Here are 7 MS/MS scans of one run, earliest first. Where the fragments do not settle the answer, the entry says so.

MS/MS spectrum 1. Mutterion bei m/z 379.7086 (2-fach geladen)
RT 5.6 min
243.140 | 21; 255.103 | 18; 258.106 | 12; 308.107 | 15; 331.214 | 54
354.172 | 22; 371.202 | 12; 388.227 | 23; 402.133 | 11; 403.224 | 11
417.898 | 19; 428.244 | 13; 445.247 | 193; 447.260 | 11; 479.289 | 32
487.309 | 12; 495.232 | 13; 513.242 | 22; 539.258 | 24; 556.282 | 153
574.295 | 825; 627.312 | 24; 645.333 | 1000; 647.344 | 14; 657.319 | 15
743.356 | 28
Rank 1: LAEGGGVR
P(correct): 99%
Identified fragments:
243.140 | 21 ?; 255.103 | 18 ?; 258.106 | 12 ?; 308.107 | 15 ?; 331.214 | 54 y3
354.172 | 22 ?; 371.202 | 12 parent-NH3²⁺; 388.227 | 23 y4; 402.133 | 11 ?; 403.224 | 11 ?
417.898 | 19 ?; 428.244 | 13 ?; 445.247 | 193 y5; 447.260 | 11 ?; 479.289 | 32 ?
487.309 | 12 ?; 495.232 | 13 ?; 513.242 | 22 ?; 539.258 | 24 ?; 556.282 | 153 y6-H2O
574.295 | 825 y6; 627.312 | 24 y7-H2O; 645.333 | 1000 y7; 647.344 | 14 ?; 657.319 | 15 ?
743.356 | 28 ?

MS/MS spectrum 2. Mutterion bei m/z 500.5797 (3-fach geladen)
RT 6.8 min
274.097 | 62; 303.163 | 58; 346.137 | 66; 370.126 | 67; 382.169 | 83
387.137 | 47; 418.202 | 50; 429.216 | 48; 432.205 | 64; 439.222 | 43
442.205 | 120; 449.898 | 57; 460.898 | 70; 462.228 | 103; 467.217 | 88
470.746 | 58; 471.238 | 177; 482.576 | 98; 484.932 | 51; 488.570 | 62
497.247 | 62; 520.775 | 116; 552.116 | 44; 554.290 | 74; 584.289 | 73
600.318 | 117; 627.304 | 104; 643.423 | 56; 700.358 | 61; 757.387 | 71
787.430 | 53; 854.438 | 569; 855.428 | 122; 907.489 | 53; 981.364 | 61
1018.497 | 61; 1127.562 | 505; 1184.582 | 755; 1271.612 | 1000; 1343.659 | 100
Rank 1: EVSGSVSPGTKSEVH
P(correct): 99%
Identified fragments:
274.097 | 62 ?; 303.163 | 58 ?; 346.137 | 66 ?; 370.126 | 67 ?; 382.169 | 83 ?
387.137 | 47 ?; 418.202 | 50 ?; 429.216 | 48 ?; 432.205 | 64 ?; 439.222 | 43 ?
442.205 | 120 ?; 449.898 | 57 ?; 460.898 | 70 ?; 462.228 | 103 y9-H2O²⁺; 467.217 | 88 ?
470.746 | 58 ?; 471.238 | 177 y9²⁺; 482.576 | 98 ?; 484.932 | 51 ?; 488.570 | 62 ?
497.247 | 62 ?; 520.775 | 116 y10²⁺; 552.116 | 44 ?; 554.290 | 74 ?; 584.289 | 73 y12-NH3²⁺
600.318 | 117 ?; 627.304 | 104 y13-H2O²⁺; 643.423 | 56 ?; 700.358 | 61 y6; 757.387 | 71 y7
787.430 | 53 ?; 854.438 | 569 y8; 855.428 | 122 ?; 907.489 | 53 ?; 981.364 | 61 ?
1018.497 | 61 ?; 1127.562 | 505 y11; 1184.582 | 755 y12; 1271.612 | 1000 y13; 1343.659 | 100 ?

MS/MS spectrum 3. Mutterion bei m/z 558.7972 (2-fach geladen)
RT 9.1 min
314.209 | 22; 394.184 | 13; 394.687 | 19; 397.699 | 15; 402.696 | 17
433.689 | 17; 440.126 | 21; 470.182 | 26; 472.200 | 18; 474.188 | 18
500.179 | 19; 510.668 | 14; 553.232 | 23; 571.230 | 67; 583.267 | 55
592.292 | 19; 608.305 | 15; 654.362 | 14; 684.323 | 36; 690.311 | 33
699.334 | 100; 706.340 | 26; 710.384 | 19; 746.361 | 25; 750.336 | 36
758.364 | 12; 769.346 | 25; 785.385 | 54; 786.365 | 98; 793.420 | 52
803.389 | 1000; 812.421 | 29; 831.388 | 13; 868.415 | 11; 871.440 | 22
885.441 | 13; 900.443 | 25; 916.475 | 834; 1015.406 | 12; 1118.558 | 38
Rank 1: unidentified

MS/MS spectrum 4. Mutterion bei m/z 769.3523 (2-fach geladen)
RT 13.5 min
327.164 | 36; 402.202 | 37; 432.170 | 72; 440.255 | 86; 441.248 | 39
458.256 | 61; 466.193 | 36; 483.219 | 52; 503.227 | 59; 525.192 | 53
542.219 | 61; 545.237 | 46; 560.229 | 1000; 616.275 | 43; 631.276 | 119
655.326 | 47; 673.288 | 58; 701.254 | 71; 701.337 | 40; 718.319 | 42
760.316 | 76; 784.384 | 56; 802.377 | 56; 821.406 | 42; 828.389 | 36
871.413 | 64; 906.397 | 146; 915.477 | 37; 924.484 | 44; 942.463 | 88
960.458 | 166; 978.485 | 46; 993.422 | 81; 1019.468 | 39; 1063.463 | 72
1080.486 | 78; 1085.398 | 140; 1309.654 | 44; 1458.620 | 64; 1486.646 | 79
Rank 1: SAVSISSSTSAPSDNQ
P(correct): 90%
Identified fragments:
327.164 | 36 b4-H2O; 402.202 | 37 ?; 432.170 | 72 ?; 440.255 | 86 b5-H2O; 441.248 | 39 ?
458.256 | 61 b5; 466.193 | 36 ?; 483.219 | 52 ?; 503.227 | 59 ?; 525.192 | 53 ?
542.219 | 61 y5-H2O; 545.237 | 46 ?; 560.229 | 1000 y5; 616.275 | 43 ?; 631.276 | 119 y6
655.326 | 47 ?; 673.288 | 58 ?; 701.254 | 71 ?; 701.337 | 40 b8-H2O; 718.319 | 42 y7
760.316 | 76 ?; 784.384 | 56 ?; 802.377 | 56 ?; 821.406 | 42 ?; 828.389 | 36 ?
871.413 | 64 ?; 906.397 | 146 y9; 915.477 | 37 ?; 924.484 | 44 ?; 942.463 | 88 ?
960.458 | 166 b11-H2O; 978.485 | 46 b11; 993.422 | 81 y10; 1019.468 | 39 ?; 1063.463 | 72 ?
1080.486 | 78 ?; 1085.398 | 140 ?; 1309.654 | 44 ?; 1458.620 | 64 ?; 1486.646 | 79 ?

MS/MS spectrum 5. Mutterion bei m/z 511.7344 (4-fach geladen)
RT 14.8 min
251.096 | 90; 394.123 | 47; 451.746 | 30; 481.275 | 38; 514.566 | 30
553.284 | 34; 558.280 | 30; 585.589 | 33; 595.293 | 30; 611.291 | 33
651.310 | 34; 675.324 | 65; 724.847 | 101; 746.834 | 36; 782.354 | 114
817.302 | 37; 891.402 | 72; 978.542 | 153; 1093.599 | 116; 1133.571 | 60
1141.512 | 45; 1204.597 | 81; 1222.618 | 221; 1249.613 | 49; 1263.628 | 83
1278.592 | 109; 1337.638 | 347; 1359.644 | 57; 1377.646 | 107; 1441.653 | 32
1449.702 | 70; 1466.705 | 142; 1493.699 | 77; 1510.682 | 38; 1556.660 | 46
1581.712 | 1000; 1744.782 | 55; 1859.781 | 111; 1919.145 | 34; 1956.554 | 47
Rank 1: AIDYDEDEDGRPKVHVDA
P(correct): 80%
Identified fragments:
251.096 | 90 ?; 394.123 | 47 int(DYD); 451.746 | 30 ?; 481.275 | 38 ?; 514.566 | 30 ?
553.284 | 34 ?; 558.280 | 30 ?; 585.589 | 33 ?; 595.293 | 30 ?; 611.291 | 33 ?
651.310 | 34 ?; 675.324 | 65 ?; 724.847 | 101 y13-H2O²⁺; 746.834 | 36 ?; 782.354 | 114 y14-H2O²⁺
817.302 | 37 ?; 891.402 | 72 ?; 978.542 | 153 y9; 1093.599 | 116 ?; 1133.571 | 60 ?
1141.512 | 45 ?; 1204.597 | 81 y11-H2O; 1222.618 | 221 y11; 1249.613 | 49 ?; 1263.628 | 83 ?
1278.592 | 109 ?; 1337.638 | 347 y12; 1359.644 | 57 ?; 1377.646 | 107 ?; 1441.653 | 32 ?
1449.702 | 70 ?; 1466.705 | 142 y13; 1493.699 | 77 ?; 1510.682 | 38 ?; 1556.660 | 46 ?
1581.712 | 1000 y14; 1744.782 | 55 y15; 1859.781 | 111 y16; 1919.145 | 34 ?; 1956.554 | 47 ?

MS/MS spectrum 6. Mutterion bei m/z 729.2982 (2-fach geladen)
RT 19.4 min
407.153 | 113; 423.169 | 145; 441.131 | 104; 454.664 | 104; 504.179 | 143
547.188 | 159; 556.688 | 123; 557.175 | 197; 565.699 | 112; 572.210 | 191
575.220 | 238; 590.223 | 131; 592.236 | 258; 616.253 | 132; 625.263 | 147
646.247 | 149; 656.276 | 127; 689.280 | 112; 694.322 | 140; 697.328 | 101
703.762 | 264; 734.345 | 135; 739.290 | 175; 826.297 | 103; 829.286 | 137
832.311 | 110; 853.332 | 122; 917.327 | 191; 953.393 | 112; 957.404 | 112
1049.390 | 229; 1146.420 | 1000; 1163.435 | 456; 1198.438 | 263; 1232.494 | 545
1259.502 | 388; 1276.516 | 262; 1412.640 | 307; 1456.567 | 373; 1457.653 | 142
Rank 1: GDFSNANNNDNIY
P(correct): 80%
Identified fragments:
407.153 | 113 b4; 423.169 | 145 ?; 441.131 | 104 ?; 454.664 | 104 ?; 504.179 | 143 ?
547.188 | 159 ?; 556.688 | 123 ?; 557.175 | 197 ?; 565.699 | 112 ?; 572.210 | 191 ?
575.220 | 238 ?; 590.223 | 131 ?; 592.236 | 258 b6; 616.253 | 132 ?; 625.263 | 147 ?
646.247 | 149 ?; 656.276 | 127 ?; 689.280 | 112 ?; 694.322 | 140 ?; 697.328 | 101 ?
703.762 | 264 ?; 734.345 | 135 ?; 739.290 | 175 ?; 826.297 | 103 ?; 829.286 | 137 ?
832.311 | 110 ?; 853.332 | 122 ?; 917.327 | 191 b9-NH3; 953.393 | 112 ?; 957.404 | 112 ?
1049.390 | 229 b10; 1146.420 | 1000 ?; 1163.435 | 456 b11; 1198.438 | 263 ?; 1232.494 | 545 ?
1259.502 | 388 b12-NH3; 1276.516 | 262 b12; 1412.640 | 307 ?; 1456.567 | 373 ?; 1457.653 | 142 ?

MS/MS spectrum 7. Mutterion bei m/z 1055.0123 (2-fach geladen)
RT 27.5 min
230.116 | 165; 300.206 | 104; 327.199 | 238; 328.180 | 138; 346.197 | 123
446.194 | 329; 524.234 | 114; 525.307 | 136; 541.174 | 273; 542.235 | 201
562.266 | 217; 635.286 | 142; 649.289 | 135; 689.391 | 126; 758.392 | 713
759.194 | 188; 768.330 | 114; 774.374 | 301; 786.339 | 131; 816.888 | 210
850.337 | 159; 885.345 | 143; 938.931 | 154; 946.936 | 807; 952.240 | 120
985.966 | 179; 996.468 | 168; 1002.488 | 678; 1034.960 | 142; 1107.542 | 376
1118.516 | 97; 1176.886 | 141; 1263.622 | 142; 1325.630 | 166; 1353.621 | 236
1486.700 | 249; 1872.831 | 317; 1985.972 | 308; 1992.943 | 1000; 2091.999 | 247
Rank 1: VAGVPTGGPQENPM(ox)PVTDEVV
P(correct): 80%
Other candidates: VAGVPTGGPQENP(ox)MPVTDEVV - 10%
Identified fragments for the leading candidate:
230.116 | 165 ?; 300.206 | 104 ?; 327.199 | 238 b4; 328.180 | 138 ?; 346.197 | 123 y3
446.194 | 329 ?; 524.234 | 114 ?; 525.307 | 136 b6; 541.174 | 273 ?; 542.235 | 201 ?
562.266 | 217 y5; 635.286 | 142 ?; 649.289 | 135 ?; 689.391 | 126 ?; 758.392 | 713 y7
759.194 | 188 ?; 768.330 | 114 ?; 774.374 | 301 ?; 786.339 | 131 ?; 816.888 | 210 ?
850.337 | 159 ?; 885.345 | 143 ?; 938.931 | 154 ?; 946.936 | 807 ?; 952.240 | 120 ?
985.966 | 179 ?; 996.468 | 168 ?; 1002.488 | 678 y9; 1034.960 | 142 ?; 1107.542 | 376 b12
1118.516 | 97 ?; 1176.886 | 141 ?; 1263.622 | 142 ?; 1325.630 | 166 ?; 1353.621 | 236 ?
1486.700 | 249 ?; 1872.831 | 317 ?; 1985.972 | 308 ?; 1992.943 | 1000 y20-NH3; 2091.999 | 247 ?

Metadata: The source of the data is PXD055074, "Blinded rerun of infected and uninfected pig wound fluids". This sample is of Sus scrofa domesticus origin. Sample conditions: material: wound fluid from dressing; time: 24 hours post infection (day 1); extract: endogenous peptides (30 kDa filtrate). For digestion, trypsin was used. The spectra were recorded on timsTOF HT.